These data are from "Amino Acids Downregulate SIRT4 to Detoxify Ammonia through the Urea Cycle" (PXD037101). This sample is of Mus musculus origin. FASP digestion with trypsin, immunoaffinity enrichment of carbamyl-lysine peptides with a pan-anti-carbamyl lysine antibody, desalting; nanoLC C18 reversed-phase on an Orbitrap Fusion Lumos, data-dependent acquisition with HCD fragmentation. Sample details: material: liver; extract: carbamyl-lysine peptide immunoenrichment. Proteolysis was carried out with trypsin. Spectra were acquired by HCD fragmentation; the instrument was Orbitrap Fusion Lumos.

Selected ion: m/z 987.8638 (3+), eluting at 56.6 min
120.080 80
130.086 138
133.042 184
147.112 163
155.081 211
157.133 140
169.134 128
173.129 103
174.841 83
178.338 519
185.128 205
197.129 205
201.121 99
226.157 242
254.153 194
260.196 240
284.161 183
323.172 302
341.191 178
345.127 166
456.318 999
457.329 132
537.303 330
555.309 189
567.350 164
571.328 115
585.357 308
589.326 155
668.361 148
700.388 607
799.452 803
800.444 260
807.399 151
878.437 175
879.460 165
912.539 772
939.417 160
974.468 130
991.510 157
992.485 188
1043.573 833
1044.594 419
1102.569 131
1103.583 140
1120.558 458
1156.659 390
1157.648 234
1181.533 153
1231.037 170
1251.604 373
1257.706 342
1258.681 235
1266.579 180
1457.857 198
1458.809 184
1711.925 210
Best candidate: ALVGTFMSALEMPGVSLTLMLVDEPVLK (secure)
PTMs: none
Theoretical neutral mass: 2960.5677 Da
Precursor error: +0.6 ppm
Share of listed intensity explained: 61%
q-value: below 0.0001
From protein: Triokinase/FMN cyclase (Tkfc, Q8VC30)
Neutral mass: 2960.570 Da
Order not fixed by the main ion series: A1-L2, V3-F6, M7-S8, P13-L17, P25-V26
Peak identities:
147.112,y1
260.196,y2
456.318,y4
585.357,y5
700.388,y6
799.452,y7
912.539,y8
1043.573,y9
1156.659,y10
1257.706,y11
185.128,b2
589.326,b6
807.399,b8
878.437,b9
991.510,b10
1120.558,b11
1251.604,b12
130.086,y1-NH3
567.350,y5-H2O
571.328,b6-H2O
1102.569,b11-H2O
157.133,a2
155.081,internal PG
169.134,internal PV-CO
173.129,internal SL-CO
197.129,internal PV
201.121,internal SL
555.309,internal PGVSLT
120.080,imm. F